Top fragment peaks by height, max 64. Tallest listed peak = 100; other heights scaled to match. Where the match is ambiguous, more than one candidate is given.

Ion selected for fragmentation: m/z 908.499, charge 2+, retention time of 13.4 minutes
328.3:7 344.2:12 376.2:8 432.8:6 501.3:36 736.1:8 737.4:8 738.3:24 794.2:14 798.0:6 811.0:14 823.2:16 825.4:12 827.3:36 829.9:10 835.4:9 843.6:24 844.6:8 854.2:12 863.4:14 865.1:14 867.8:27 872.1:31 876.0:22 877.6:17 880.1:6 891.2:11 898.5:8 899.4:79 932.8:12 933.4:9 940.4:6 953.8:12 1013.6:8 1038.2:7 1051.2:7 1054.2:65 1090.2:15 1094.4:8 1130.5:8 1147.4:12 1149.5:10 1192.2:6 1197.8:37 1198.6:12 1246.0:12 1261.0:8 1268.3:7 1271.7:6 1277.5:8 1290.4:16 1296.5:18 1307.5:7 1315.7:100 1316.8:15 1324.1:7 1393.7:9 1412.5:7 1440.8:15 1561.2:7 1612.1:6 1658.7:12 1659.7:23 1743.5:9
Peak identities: 1315.7 -> y(11); 899.4 -> precursor-H2O++; 501.3 -> b(2); 738.3 -> y(5); 1440.8 -> b(12); 1316.8 -> y(11) iso1; 863.4 -> b(6); 1147.4 -> y(9); 1149.5 -> b(9); 933.4 -> b(7)-NH3; 1130.5 -> y(9)-NH3; 1277.5 -> b(11); 376.2 -> y(1)
Peptide: [+229.1629]-RDPAGHSQAGAYK[+229.1629]
Certainty: 99%
Other contenders: -
Modifications: a TMT 6/10/11-plex tag on the N-terminus and a TMT 6/10/11-plex tag on K13 | Molecular formula: C73[13C]8H128N22[15N]2O23 | Backbone bonds with an ion: 7 of 12 | Measured neutral mass: 1814.983 Da

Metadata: The sample was sourced from Homo sapiens. The protease here was trypsin. Acquisition details: instrument Orbitrap Fusion, fragmentation CID. Low-resolution MS/MS; allow 0.5 m/z on fragment masses.